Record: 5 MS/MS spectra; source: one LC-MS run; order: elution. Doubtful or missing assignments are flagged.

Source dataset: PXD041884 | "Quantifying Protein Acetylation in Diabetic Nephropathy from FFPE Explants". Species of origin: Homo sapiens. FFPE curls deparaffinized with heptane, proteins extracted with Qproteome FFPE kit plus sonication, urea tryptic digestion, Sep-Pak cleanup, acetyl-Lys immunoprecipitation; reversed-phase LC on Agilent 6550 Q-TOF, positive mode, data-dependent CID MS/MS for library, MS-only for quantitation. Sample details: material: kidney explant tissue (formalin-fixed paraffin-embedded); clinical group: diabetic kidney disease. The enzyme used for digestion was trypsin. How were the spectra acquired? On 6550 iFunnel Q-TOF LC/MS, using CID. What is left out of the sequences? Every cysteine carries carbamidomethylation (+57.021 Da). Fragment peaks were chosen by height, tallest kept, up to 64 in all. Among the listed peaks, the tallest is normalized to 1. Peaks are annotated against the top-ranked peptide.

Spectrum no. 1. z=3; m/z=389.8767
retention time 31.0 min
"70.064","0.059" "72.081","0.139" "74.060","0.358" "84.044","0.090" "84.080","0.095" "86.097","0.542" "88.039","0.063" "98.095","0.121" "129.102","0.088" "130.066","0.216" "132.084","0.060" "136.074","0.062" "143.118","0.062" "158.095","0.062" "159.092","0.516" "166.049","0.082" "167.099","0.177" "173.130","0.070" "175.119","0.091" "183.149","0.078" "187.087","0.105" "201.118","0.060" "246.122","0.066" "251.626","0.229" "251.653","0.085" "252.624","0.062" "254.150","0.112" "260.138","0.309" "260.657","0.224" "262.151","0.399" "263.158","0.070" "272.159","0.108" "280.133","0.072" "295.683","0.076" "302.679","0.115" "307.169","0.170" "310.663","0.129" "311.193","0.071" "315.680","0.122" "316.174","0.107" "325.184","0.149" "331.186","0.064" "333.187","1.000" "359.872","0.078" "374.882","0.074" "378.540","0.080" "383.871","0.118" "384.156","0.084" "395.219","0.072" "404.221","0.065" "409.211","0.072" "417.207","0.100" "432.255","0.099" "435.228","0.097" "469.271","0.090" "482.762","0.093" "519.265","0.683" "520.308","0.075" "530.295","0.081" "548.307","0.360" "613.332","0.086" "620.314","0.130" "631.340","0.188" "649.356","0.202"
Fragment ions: T immonium (74.060); E-H2O immonium (84.044); L/I immonium (86.097); Y immonium (136.074); y1-NH3 (158.095); W immonium (159.092); y3++ (167.099); y1 (175.119); y4-NH3++ (251.626); b2-H2O (254.150); y4++ (260.138); y2 (262.151); b2 (272.159); y5++ (310.663); b5-H2O++ (316.174); b5++ (325.184); y3 (333.187); parent-H2O+++ (383.871); b6-H2O++ (409.211); b3-H2O (417.207); b3 (435.228); y4 (519.265); b4-H2O (530.295); b4 (548.307); y5 (620.314); b5-H2O (631.340); b5 (649.356)
Rank 1: EK(me)YLTWASR
Probability correct: 75%
Competing matches: E(me)KYLTWASR [15%]
These differ only in where the modification sits.
Precursor neutral mass: 1166.608 Da

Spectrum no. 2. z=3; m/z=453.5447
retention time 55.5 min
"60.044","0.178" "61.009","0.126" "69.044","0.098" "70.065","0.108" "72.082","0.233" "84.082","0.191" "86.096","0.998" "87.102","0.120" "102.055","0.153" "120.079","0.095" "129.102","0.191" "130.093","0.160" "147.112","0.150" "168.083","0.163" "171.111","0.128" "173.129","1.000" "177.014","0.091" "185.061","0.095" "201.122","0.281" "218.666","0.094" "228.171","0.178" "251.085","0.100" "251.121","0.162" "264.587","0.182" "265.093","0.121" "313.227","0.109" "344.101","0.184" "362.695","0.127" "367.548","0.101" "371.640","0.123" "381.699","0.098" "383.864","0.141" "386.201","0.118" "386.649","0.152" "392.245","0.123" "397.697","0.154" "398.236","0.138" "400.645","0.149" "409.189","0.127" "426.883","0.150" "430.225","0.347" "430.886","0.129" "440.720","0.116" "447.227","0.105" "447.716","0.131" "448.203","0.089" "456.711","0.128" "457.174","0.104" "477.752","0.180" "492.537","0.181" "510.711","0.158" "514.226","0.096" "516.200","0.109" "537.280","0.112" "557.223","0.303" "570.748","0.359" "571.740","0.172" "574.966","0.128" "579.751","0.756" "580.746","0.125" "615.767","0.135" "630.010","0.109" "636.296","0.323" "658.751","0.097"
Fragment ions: none made
Rank 1: no confident match
Precursor neutral mass: 1357.612 Da

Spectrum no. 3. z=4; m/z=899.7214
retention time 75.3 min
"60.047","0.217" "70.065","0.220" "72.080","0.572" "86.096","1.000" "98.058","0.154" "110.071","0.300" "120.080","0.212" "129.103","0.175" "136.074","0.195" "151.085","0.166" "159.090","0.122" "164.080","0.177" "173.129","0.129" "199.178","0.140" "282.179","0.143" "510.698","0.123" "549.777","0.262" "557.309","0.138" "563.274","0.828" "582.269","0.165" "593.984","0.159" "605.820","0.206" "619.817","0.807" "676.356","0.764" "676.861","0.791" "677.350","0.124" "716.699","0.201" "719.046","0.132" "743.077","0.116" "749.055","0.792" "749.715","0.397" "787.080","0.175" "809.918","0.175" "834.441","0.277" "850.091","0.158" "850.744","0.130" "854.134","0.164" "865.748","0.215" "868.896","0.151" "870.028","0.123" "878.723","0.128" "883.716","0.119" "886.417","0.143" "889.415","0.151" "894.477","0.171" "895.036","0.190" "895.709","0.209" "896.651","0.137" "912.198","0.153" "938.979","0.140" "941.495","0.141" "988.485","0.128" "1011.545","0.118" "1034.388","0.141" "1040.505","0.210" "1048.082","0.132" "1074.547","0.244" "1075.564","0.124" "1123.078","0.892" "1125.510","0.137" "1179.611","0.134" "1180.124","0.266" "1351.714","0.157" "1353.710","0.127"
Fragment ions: P immonium (70.065); V immonium (72.080); L/I immonium (86.096); H immonium (110.071); F immonium (120.080); b10++ (563.274); b11++ (619.817); b12++ (676.356); b12++ M+1 (676.861); y7 (834.441); b23+++ (850.744); b8 (889.415); b9 (988.485); y19++ (1074.547); y20++ (1123.078); y21++ (1179.611); b12 (1351.714)
Rank 1: SGNTFRPEVHLLPPPSEELALNELVTLTCLAR + a sodium ion in place of a proton (+21.982 Da) (site open)
Probability correct: 40%
Competing matches: something else [60%]
Precursor neutral mass: 3594.856 Da

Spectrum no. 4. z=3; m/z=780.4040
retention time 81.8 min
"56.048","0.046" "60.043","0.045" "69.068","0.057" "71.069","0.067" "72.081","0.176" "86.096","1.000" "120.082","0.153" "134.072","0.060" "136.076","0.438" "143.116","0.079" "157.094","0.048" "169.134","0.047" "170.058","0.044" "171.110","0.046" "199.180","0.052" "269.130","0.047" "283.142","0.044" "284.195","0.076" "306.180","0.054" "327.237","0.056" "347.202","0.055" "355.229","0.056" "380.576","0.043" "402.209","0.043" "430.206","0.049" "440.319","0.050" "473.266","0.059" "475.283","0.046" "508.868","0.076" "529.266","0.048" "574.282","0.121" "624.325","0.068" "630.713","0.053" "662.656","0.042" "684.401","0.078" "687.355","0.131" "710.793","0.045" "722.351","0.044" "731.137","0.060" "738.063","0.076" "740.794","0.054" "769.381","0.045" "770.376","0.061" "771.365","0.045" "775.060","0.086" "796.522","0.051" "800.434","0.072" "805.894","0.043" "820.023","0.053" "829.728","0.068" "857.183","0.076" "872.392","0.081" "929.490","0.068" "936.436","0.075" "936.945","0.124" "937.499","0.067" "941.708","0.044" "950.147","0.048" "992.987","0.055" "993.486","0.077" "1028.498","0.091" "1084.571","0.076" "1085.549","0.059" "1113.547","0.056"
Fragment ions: none made
Rank 1: none found
Precursor neutral mass: 2338.190 Da

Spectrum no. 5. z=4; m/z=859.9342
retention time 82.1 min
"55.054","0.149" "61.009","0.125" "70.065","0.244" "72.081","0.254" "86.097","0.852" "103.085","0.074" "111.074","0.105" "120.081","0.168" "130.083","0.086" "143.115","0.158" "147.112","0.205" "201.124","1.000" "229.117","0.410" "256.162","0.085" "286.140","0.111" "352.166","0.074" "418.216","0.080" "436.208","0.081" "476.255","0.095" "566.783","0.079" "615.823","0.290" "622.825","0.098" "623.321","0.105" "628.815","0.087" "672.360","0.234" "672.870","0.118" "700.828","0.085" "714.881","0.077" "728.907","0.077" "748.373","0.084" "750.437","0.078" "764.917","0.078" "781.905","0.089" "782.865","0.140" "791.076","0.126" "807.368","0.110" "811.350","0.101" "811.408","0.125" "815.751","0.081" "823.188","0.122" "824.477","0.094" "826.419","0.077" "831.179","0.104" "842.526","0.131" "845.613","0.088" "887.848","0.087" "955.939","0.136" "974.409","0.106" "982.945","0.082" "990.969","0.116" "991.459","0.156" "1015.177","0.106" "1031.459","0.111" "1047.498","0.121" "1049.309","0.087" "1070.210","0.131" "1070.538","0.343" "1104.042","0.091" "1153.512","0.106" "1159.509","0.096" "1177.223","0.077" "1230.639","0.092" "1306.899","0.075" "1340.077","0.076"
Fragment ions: P immonium (70.065); V immonium (72.081); L/I immonium (86.097); F immonium (120.081); y1 (147.112); a2 (201.124); b2 (229.117); b3 (286.140); b11++ (615.823); b12++ (672.360); y11++ (700.828); b13++ (728.907); y28++++ (831.179); y16++ (990.969); y8 (1031.459); y17++ (1047.498); y27+++ (1070.210); y27+++ M+1 (1070.538); y18++ (1104.042); y9 (1159.509); b11 (1230.639)
Rank 1: DLGEENFK(me)ALVLIAFAQYLQQCPFEDHVK
Probability correct: 25%
Competing matches: DLGE(me)ENFKALVLIAFAQYLQQCPFEDHVK [5%]; DLGEE(me)NFKALVLIAFAQYLQQCPFEDHVK [5%]; something else [65%]
These differ only in where the modification sits.
Precursor neutral mass: 3435.708 Da